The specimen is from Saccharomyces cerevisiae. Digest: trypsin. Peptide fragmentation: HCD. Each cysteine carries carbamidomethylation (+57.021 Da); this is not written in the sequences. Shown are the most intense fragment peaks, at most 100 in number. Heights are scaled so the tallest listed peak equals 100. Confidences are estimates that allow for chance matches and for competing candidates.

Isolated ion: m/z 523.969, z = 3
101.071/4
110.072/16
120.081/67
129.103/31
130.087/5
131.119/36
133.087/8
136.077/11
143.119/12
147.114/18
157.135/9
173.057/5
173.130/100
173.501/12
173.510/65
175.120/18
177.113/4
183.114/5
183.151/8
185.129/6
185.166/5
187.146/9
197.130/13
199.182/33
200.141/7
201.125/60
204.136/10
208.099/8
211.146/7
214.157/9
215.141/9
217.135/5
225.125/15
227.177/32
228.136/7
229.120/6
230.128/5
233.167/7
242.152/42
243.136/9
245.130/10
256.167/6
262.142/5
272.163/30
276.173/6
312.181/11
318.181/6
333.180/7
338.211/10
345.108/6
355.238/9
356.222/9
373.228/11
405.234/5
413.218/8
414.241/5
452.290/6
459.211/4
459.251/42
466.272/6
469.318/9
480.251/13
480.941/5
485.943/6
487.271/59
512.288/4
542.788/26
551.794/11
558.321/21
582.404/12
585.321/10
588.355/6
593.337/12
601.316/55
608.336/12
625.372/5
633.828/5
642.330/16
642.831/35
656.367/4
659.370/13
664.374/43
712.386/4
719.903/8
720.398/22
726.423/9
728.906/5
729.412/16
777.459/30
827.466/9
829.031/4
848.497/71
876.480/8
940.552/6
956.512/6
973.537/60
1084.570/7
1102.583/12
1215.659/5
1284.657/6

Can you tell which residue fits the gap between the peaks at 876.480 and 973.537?
Delta = 97.057; match: proline (P) (residue mass 97.053).

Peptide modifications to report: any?
The answer is no.

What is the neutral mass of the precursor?
By the relation M = (m/z − 1.00728) × 3, M is 1568.885 Da.

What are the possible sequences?
LQLLEPFKPWNGK
Match probability: 99%

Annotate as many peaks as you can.
101.07 = imm(Q), 120.08 = imm(F), 129.10 = y1-H2O, 130.09 = y1-NH3, 147.11 = y1, 204.14 = y2, 214.16 = a2, 225.13 = b2-NH3, 242.15 = b2, 318.18 = y3, 338.21 = b3-NH3, 355.24 = b3, 356.22 = internal LLE, 373.23 = internal PFK, 487.27 = y8++, 542.79 = y9-H2O++, 551.79 = y9++, 601.32 = y5, 608.34 = y10++, 656.37 = y11-NH3++, 719.90 = y12-H2O++, 720.40 = y12-NH3++, 728.91 = y12++, 729.41 = y6, 876.48 = y7, 956.51 = y8-NH3, 973.54 = y8, 1084.57 = y9-H2O, 1102.58 = y9, 1215.66 = y10
Probably co-isolated: KLNLILDDGGDLTTLVHEK, 4+, precursor 524.30. Ions: 413.22 = y3, 469.32 = b4, 512.29 = y4, 582.40 = b5, 625.37 = y5, 726.42 = y6, 827.47 = y7, 940.55 = y8, 1284.66 = y12